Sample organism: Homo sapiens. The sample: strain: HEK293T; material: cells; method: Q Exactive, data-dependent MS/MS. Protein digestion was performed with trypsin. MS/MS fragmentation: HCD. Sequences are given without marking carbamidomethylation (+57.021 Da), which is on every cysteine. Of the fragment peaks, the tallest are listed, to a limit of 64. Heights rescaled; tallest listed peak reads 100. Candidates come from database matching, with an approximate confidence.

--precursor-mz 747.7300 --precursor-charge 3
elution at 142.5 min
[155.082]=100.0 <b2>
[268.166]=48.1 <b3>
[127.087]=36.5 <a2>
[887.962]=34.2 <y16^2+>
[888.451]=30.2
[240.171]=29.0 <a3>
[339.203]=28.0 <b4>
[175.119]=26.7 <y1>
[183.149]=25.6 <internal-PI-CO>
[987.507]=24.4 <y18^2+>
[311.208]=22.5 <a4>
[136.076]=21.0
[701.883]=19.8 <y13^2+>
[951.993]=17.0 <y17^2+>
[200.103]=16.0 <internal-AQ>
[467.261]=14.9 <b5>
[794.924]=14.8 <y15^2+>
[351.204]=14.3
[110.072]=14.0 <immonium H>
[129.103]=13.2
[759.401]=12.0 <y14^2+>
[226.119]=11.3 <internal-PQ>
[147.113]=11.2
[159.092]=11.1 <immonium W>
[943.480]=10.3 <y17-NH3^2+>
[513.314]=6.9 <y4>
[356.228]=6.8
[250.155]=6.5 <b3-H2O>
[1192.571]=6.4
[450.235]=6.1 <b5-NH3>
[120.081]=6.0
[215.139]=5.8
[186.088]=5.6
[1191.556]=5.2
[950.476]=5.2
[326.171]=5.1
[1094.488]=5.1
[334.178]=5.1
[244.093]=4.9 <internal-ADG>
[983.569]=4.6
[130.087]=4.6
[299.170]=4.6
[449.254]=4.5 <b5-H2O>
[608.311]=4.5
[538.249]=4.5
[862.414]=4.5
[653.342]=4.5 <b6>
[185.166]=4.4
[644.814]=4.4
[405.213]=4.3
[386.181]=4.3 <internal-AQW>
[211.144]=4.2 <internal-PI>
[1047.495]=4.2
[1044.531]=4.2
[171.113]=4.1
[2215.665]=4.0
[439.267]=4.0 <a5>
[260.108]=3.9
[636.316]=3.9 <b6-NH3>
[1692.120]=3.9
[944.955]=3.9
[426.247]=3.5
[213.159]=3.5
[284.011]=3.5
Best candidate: GPIAQWADGAISPNGHRPQLR, fairly high
Modified residues: none
Chemical formula: C98H153N33O28
Calculated monoisotopic mass: 2240.1563 Da
Precursor error: +5.3 ppm
Intensity explained: 72%
Bond coverage: 9 of 20
Precursor neutral mass: 2240.168 Da
Stretches of unproven order: G1-P2, G9-R17, P18-L20